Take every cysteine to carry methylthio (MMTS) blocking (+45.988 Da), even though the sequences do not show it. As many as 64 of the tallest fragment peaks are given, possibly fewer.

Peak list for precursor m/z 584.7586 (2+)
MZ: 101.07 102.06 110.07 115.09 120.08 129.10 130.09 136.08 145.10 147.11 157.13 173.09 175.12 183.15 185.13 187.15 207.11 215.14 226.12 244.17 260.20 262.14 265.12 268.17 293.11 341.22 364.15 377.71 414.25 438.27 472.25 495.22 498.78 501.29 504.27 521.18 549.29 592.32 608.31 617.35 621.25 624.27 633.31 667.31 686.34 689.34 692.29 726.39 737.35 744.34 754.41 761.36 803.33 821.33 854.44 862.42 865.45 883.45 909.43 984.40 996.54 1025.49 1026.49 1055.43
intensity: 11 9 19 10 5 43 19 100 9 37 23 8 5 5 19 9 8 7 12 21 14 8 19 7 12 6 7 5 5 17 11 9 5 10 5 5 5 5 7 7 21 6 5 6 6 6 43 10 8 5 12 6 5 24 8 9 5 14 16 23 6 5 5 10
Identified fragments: y1 (147.11) | y2 (244.17) | y5 (472.25) | y6 (621.25) | y7 (692.29) | y8 (821.33) | y9 (984.40) | y10 (1055.43) | b2 (185.13) | y1-18 (129.10) | y1-17 (130.09) | y8-18 (803.33) | a2 (157.13) | int YE-28 (265.12) | int YE (293.11) | int AYE (364.15) | immonium E (102.06) | immonium Y (136.08)
Candidate: LAYEACGGNPK
Probability: 0.99
Modified residues: only the fixed ones | Calculated monoisotopic mass: 1167.5053 Da | Intensity explained: 55% | Bonds covered: 8 of 10 | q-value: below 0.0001 | Protein match: Calcium channel YVC1 (YVC1, Q12324) | Protein positions: 74-84 | Taxon: Saccharomyces cerevisiae | Residues whose order the peaks leave open: G7-N9

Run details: The sample comes from Saccharomyces cerevisiae. The digest was prepared with trypsin.